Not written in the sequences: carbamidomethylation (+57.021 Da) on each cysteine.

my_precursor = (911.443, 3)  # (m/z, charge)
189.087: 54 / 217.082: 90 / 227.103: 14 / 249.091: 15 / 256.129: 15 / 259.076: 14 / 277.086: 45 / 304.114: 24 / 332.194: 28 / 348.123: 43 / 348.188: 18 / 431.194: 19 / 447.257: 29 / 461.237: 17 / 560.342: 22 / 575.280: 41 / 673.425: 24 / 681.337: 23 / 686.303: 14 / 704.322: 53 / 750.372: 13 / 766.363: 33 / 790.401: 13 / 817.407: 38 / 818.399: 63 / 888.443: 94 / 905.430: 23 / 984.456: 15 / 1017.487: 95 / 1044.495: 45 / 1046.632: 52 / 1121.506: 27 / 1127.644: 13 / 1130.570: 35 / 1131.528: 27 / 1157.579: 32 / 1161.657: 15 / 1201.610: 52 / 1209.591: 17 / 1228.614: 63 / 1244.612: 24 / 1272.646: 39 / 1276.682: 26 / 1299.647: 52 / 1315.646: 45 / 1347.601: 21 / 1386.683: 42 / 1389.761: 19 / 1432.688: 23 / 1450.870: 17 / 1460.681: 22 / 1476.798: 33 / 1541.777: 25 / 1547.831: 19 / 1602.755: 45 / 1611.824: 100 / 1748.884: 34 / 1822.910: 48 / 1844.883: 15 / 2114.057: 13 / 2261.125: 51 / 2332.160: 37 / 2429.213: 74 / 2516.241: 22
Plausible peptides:
  SESPAFDLHHPEIAALEALENEGQK	0.99
Mods: none; Calculated monoisotopic mass: 2731.3089 Da; Protein match: Cytochrome c oxidase subunit 1 (ctaD4, A0ABY3Z9I6); Residues: 540-564; Measured neutral mass: 2731.307 Da; Order taken from the database: S1-E2, D7-H9, P11-E12, G23-K25
Peak assignments: y3 at 332.194; y4 at 461.237; y5 at 575.280; y6 at 704.322; y7 at 817.407; y8 at 888.443; y9 at 1017.487; y10 at 1130.570; y11 at 1201.610; y12 at 1272.646; y15 at 1611.824; y16 at 1748.884; y19 at 2114.057; y20 at 2261.125; y21 at 2332.160; y22 at 2429.213; y23 at 2516.241; b2 at 217.082; b3 at 304.114; b10 at 1121.506; b12 at 1347.601; b13 at 1460.681; b14++ at 766.363; b15 at 1602.755; b17 at 1844.883; y21-H2O++ at 1157.579; a2 at 189.087; a13 at 1432.688; PE internal at 227.103; SPA internal at 256.129; PAFD internal at 431.194; PAFDLH internal at 681.337

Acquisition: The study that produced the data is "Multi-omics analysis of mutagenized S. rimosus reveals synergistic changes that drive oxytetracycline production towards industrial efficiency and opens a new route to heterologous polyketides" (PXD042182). The sample derives from Streptomyces rimosus subsp. rimosus. The sample: material: cells. Proteolysis was carried out with trypsin. MS instrument: Q Exactive HF. The software merged each recognised isotope cluster into one peak at charge 1.